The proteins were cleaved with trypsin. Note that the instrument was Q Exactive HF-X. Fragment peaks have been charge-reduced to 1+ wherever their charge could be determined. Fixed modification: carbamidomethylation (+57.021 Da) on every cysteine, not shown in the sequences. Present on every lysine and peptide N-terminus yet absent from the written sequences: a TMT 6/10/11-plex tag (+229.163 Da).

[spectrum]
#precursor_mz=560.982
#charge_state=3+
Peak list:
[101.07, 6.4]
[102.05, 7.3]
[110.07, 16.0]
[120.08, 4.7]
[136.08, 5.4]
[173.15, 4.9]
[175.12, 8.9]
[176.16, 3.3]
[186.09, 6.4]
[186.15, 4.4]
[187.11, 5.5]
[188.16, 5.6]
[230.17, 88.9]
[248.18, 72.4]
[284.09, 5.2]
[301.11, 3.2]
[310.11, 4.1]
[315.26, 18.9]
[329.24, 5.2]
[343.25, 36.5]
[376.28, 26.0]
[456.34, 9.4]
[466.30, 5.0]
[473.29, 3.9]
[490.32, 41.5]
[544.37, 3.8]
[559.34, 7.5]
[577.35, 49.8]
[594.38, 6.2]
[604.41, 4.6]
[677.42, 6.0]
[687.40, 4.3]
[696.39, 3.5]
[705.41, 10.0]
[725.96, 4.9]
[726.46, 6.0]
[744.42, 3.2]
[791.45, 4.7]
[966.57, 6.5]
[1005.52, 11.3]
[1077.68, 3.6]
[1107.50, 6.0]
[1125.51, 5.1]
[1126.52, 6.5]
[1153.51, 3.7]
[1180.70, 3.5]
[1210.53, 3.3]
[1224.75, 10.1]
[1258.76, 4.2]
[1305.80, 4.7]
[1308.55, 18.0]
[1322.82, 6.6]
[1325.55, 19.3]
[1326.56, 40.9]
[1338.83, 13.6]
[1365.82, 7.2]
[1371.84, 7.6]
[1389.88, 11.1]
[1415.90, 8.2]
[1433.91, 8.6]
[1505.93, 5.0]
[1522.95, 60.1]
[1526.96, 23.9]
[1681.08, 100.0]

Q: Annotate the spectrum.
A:
101.07	imm. Q
120.08	imm. F
230.17	intact tag
301.11	internal-GQD
315.26	a1
343.25	b1
376.28	y1
473.29	y2-NH3
490.32	b2
559.34	b3-H2O
577.35	b3
677.42	a4
687.40	b4-H2O
705.41	b4
744.42	b5-H2O
791.45	y5
1005.52	b7

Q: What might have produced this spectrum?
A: LFSQGQDVSNK (0.99)

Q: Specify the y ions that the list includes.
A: y1 and y5.

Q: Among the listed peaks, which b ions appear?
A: b1, b2, b3, b4 and b7.

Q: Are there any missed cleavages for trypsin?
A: There are none.

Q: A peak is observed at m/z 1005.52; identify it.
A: Assignment for m/z 1005.52: b7, i.e. the first 7 residues (LFSQGQD), charge 1+.